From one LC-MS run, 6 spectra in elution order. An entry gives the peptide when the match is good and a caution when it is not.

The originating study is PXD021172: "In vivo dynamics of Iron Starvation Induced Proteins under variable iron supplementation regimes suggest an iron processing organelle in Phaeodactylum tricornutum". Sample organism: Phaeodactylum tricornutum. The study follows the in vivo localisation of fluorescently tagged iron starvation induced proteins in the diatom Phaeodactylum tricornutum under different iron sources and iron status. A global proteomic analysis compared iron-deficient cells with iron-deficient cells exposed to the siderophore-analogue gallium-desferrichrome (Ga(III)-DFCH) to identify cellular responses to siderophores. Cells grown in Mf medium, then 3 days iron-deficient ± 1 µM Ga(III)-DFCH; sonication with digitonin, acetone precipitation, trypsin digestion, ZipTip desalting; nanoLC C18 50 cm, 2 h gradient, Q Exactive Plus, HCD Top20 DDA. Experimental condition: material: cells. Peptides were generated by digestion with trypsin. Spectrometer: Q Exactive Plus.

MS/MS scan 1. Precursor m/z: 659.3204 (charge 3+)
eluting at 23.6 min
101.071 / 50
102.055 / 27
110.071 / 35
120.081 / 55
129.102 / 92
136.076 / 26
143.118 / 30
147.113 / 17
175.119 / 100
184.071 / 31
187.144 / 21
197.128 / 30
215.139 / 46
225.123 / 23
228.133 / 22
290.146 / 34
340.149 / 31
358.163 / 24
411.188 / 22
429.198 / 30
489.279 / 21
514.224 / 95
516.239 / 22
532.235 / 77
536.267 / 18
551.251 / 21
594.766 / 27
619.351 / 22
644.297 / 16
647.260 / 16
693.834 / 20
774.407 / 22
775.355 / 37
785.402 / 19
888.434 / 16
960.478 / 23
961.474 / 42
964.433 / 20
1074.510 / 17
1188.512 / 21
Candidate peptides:
  GSGAFAVVVSHDDDK[+57.0215]GTTR, probability 30%
Neutral mass: 1974.939 Da
Annotation:
110.071,immonium H
120.081,immonium F
175.119,y1
184.071,b3-H2O
551.251,y9^2+
594.766,y10^2+
619.351,y5
644.297,y11^2+
693.834,y12^2+
964.433,y8

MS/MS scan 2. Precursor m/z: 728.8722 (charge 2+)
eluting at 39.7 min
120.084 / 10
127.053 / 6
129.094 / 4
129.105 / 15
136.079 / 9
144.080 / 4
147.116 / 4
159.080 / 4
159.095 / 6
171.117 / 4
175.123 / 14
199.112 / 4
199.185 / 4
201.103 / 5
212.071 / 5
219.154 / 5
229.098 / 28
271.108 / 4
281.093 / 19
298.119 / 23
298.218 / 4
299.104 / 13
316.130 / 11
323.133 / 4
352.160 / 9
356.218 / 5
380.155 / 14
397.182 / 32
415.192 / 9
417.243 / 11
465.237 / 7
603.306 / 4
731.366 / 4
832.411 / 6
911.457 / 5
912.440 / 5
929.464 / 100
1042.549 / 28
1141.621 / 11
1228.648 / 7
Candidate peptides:
  [+57.0215]-NGSVLPTQADIER, probability 70%
Neutral mass: 1455.730 Da
Annotation:
397.182,b4-H2O
415.192,b4
417.243,y3
465.237,y8^2+
603.306,y5
731.366,y6
832.411,y7
911.457,y8-H2O
912.440,y8-NH3
929.464,y8
1042.549,y9
1141.621,y10
1228.648,y11

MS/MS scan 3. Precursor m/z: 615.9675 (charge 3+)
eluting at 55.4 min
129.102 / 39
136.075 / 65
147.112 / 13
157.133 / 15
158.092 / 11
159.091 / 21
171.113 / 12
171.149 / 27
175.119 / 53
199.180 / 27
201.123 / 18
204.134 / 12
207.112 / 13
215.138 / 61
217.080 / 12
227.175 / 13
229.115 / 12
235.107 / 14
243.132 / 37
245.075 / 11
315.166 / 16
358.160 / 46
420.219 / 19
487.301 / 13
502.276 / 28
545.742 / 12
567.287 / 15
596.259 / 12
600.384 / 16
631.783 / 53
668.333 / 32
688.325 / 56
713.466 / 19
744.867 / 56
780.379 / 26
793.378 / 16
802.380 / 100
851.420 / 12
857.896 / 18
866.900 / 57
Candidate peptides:
  IEDLLATPSTDTFSSAR and a sodium ion in place of a proton (+21.982 Da), position not fixed by the fragments, probability 90%
Protein: Uncharacterized protein (PTTT1_LOCUS39312, A0A8J9TIT4) | Neutral mass: 1844.881 Da
Annotation:
158.092,y1-NH3
175.119,y1
199.180,int LL-CO
207.112,int FS-CO
215.138,a2
217.080,int ED-CO
227.175,int LL
235.107,int FS
243.132,b2
245.075,int ED
358.160,b3
420.219,y4
545.742,y10^2+
567.287,y5
596.259,y11^2+
631.783,y12^2+
668.333,y6
688.325,y13^2+
744.867,y14^2+
793.378,y15-H2O^2+
802.380,y15^2+
857.896,y16-H2O^2+
866.900,y16^2+

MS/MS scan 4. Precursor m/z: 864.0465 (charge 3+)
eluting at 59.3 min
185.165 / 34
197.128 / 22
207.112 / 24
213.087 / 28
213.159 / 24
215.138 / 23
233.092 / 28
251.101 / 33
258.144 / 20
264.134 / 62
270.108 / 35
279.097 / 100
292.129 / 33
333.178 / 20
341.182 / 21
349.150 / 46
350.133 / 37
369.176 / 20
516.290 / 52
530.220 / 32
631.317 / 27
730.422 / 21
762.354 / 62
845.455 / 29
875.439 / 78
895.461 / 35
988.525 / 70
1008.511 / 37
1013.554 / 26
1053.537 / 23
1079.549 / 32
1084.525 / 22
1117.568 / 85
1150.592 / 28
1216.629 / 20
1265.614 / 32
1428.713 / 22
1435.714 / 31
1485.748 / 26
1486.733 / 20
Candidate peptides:
  YDAYGWETYEIDGH[+57.0215]DLETVEK, probability 15%
  YDAYGWETYEIDGHD[+57.0215]LETVEK, probability 5%
  YDAYGWETYEIDGHDLETVE[+57.0215]K, probability 5%
  YDAYGWETYEIDGHDLE[+57.0215]TVEK, probability 5%
The fragments leave the site open.
Neutral mass: 2589.118 Da
Annotation (top candidate):
251.101,a2
258.144,y2-H2O
279.097,b2
350.133,b3
1084.525,y9

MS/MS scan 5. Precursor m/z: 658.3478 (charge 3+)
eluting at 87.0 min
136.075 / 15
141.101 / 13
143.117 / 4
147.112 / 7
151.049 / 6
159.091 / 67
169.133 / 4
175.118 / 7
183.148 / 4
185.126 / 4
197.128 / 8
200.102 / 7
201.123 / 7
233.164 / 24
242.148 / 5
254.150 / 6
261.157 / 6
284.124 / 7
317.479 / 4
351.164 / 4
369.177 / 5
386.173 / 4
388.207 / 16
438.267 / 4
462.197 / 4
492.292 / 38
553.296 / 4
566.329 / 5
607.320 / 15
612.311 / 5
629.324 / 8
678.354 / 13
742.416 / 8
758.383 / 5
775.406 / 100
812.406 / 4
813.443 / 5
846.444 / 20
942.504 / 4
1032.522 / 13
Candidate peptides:
  IFDPVGLAQWAPAD[+57.0215]FLR, probability 25%
Neutral mass: 1972.022 Da
Annotation:
159.091,immonium W
169.133,int PV-CO
175.118,y1
185.126,int LA
197.128,int PV
200.102,int AQ
233.164,a2
242.148,int GLA
254.150,int PVG
261.157,b2
369.177,int DPVG
388.207,y6^2+
438.267,int PVGLA
566.329,int PVGLAQ
607.320,y4
629.324,b6
678.354,y5
742.416,b7
758.383,y6-NH3
775.406,y6
813.443,b8
846.444,y7
1032.522,y8

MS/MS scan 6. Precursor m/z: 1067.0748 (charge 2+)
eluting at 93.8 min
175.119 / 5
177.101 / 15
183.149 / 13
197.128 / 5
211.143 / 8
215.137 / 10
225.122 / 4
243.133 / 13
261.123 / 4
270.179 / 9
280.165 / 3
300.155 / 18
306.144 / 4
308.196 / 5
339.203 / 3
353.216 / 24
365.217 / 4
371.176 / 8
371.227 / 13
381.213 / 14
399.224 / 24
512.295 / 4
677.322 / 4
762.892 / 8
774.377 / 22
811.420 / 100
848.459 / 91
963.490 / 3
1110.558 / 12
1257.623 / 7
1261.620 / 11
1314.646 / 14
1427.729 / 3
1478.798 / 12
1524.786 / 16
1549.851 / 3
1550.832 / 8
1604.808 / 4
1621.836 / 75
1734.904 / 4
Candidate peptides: no reliable match
Neutral mass: 2132.135 Da